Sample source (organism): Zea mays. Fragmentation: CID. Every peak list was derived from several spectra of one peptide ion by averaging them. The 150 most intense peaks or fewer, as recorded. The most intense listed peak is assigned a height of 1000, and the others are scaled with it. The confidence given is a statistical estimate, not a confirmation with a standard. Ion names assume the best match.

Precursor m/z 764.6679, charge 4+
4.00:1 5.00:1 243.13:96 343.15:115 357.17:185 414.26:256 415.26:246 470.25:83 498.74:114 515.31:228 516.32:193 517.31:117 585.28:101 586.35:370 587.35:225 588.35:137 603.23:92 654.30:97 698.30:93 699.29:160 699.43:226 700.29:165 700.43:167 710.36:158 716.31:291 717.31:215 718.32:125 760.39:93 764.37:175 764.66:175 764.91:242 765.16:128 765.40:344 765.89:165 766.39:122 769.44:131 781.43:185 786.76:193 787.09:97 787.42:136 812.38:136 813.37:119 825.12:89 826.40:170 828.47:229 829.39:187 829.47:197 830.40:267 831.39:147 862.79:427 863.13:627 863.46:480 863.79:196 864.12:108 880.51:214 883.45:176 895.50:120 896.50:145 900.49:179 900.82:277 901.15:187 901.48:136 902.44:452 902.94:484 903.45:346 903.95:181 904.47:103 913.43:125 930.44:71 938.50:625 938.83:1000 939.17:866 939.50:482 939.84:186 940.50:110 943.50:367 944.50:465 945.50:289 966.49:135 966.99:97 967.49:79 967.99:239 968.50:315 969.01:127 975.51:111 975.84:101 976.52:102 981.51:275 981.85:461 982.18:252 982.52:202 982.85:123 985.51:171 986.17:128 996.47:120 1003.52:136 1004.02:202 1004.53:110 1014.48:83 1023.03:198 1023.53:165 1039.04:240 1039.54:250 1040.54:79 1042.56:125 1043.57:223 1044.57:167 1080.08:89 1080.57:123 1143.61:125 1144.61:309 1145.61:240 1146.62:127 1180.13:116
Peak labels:
y8	996.47
y8++	498.74
y12++	710.36
y16++	902.44
y17++	966.49
y18++	1023.03
y23+++	862.79
y24+++	900.49
y25+++	938.50
y26+++	981.51
b2	243.13
b3	357.17
b4	470.25
b5	585.28
p++++	764.66
int. NID	343.15
p++++ isotope	764.91
p++++ 2nd isotope	765.16
p++++ 3rd isotope	765.40
y23+++ isotope	863.13
y23+++ 2nd isotope	863.46
y23+++ 3rd isotope	863.79
y24+++ isotope	900.82
y24+++ 2nd isotope	901.15
y24+++ 3rd isotope	901.48
y16++ isotope	902.94
y16++ 2nd isotope	903.45
y16++ 3rd isotope	903.95
y25+++ isotope	938.83
y25+++ 2nd isotope	939.17
y25+++ 3rd isotope	939.50
y17++ isotope	966.99
y17++ 2nd isotope	967.49
y26+++ isotope	981.85
y26+++ 2nd isotope	982.18
y26+++ 3rd isotope	982.52
y18++ isotope	1023.53
Best candidate: LENIDLSLILKPASEIRPGVAQYC(+57.02)VEK (fairly confident, 90%)
Modifications: carbamidomethylation on C24; Molecular formula: C136H227N35O42S; Bond coverage: 10 of 26